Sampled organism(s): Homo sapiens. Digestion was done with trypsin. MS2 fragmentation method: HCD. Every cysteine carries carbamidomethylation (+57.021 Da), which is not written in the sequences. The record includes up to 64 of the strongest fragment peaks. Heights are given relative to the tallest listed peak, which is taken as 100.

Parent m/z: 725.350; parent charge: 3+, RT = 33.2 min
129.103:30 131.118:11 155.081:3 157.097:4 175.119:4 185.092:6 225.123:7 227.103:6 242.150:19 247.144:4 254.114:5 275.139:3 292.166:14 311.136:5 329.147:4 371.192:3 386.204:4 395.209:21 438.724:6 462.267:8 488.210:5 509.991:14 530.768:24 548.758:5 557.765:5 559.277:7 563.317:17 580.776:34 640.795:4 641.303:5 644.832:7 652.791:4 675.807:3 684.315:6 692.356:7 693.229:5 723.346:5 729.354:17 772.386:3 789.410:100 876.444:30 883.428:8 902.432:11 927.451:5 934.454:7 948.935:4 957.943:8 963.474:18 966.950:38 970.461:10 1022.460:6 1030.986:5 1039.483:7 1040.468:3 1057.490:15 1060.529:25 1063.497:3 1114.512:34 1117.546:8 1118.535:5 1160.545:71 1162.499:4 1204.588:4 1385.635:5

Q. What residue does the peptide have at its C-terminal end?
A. It is arginine (R).

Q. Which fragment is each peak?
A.
175.119: y1 +R
462.267: y4 +SLS
563.317: y5 +T
692.356: y6 +E
789.410: y7 +P
395.209: y7 2+
876.444: y8 +S
438.724: y8 2+
963.474: y9 +S
1060.529: y10 +P
530.768: y10 2+
1117.546: y11 +G
559.277: y11 2+
1204.588: y12 +S
723.346: y15 2+ +PGS
902.432: y18 2+ +SRD
966.950: y19 2+ +E
1030.986: y20 2+ +Q
242.150: b2 +LQ
371.192: b3 +E
729.354: b6 +SRD
883.428: b8 +PG
970.461: b9 +S
1057.490: b10 +S
1114.512: b11 +G
557.765: b11 2+
1385.635: b14 +PSS
772.386: y7-NH3
386.204: y7-H2O 2+
957.943: y19-H2O 2+
1022.460: y20-NH3 2+
225.123: b2-NH3
1039.483: b10-H2O
1040.468: b10-NH3
548.758: b11-H2O 2+
640.795: b13-H2O 2+
684.315: b14-H2O 2+
155.081: int. PG
157.097: int. PS-CO
185.092: int. PS
227.103: int. PE
329.147: int. PGSS
488.210: int. ESRD

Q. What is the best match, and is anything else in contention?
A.
1. LQESRDPGSSGPSSPETSLSR	99%

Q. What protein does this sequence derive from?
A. SHC-transforming protein 4 (SHC4, Q6S5L8), residues 119 to 139.

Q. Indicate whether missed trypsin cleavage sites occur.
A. 1 left uncut: after R5.

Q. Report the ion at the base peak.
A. The annotation at m/z 789.410 is y7, which stands for the last 7 residues (PETSLSR), charge 1+.

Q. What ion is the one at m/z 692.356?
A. It is y6 at m/z 692.356: the last 6 residues (ETSLSR), charge 1+.